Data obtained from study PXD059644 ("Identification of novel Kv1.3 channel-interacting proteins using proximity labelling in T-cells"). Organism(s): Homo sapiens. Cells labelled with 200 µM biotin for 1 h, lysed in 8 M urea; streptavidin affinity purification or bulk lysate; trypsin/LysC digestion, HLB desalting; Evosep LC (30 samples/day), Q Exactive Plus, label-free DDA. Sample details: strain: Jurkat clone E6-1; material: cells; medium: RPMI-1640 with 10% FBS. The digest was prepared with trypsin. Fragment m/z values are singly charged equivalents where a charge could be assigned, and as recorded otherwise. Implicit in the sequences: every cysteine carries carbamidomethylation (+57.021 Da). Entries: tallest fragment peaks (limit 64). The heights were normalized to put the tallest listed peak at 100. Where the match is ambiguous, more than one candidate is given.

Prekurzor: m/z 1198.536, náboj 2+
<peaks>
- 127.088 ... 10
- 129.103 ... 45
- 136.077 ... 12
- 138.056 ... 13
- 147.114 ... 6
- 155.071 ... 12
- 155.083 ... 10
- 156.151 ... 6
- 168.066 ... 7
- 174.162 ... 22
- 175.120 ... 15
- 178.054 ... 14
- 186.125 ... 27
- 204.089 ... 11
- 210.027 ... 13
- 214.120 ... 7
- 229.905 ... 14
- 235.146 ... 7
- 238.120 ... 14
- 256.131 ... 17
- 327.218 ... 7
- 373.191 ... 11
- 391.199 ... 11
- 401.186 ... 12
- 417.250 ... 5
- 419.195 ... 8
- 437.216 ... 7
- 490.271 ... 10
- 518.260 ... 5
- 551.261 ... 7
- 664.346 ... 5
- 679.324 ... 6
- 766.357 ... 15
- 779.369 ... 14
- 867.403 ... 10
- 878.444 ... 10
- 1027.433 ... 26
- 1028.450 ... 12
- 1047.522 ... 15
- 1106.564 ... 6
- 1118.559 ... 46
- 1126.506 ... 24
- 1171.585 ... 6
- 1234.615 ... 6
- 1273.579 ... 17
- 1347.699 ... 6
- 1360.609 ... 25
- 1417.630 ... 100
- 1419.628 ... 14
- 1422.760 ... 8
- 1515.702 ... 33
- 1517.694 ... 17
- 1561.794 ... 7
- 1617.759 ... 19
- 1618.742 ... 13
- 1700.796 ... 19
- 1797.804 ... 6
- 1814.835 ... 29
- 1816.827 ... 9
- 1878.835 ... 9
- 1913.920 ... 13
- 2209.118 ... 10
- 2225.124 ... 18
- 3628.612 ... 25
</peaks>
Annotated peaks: y1 at 175.120; y6 at 679.324; y7 at 766.357; y8 at 867.403; y9 at 1027.433; y10 at 1126.506; y11 at 1273.579; y12 at 1360.609; y13 at 1417.630; y15 at 1617.759; y17 at 1878.835; b2 at 155.083; b3 at 256.131; b4 at 419.195; b5 at 518.260; y16-CH4SO at 1700.796; y17-CH4SO at 1814.835; b3-H2O at 238.120; b4-H2O at 401.186; a2 at 127.088; a4 at 391.199; a5 at 490.271; imm. Y at 136.077
Ranked matches:
1. GPTYVNM(ox)TVGSFVCTSCSGSLR: 99%
Elemental formula: C99H158N28O35S3; Bonds covered: 14 of 21; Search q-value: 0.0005; Protein match: Arf-GAP domain and FG repeat-containing protein 1 (AGFG1, P52594); Protein positions: 36-57; Protein's organism: Homo sapiens; Order taken from the database: G1-P2, N6-M7, T8-V9, C17-L21